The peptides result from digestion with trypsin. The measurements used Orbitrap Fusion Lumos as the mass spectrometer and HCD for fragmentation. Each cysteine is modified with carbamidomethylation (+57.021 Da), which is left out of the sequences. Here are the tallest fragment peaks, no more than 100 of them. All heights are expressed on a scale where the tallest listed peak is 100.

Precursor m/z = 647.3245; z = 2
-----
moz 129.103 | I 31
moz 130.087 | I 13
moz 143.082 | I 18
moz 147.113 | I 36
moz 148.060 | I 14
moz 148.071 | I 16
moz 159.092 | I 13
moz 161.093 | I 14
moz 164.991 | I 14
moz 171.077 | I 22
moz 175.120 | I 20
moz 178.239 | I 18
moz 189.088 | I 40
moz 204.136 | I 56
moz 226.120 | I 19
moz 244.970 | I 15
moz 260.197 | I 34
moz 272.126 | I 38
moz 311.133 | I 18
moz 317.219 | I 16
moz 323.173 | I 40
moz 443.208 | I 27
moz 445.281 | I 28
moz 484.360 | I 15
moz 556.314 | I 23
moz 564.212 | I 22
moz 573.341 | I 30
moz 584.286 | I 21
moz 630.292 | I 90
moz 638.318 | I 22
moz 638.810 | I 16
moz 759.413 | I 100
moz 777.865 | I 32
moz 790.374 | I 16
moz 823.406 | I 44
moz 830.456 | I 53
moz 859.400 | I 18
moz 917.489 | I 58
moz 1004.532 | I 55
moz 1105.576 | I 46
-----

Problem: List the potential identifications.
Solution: STTSSAWQQIGK 99%

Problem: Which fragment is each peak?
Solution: y1-18 (129.10), y1-17 (130.09), y1 (147.11), imm W (159.09), a2 (161.09), b2-18 (171.08), b2 (189.09), y2 (204.14), b3-18 (272.13), y3 (317.22), internal WQQ (443.21), y4 (445.28), y5-17 (556.31), y5 (573.34), precursor-18^2 (638.32), precursor-17^2 (638.81), y6 (759.41), y7 (830.46), y8 (917.49), y9 (1004.53), y10 (1105.58)

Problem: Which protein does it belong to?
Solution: Ubiquitin carboxyl-terminal hydrolase 47 (CELE_T05H10.1, Q22240), residues 334 to 345.

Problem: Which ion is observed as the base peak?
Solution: The ion observed at m/z 759.413 is y6. It represents the last 6 residues (WQQIGK), charge 1+.

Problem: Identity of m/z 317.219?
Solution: Ion: y3. m/z: 317.219. Corresponds to the last 3 residues (IGK), charge 1+.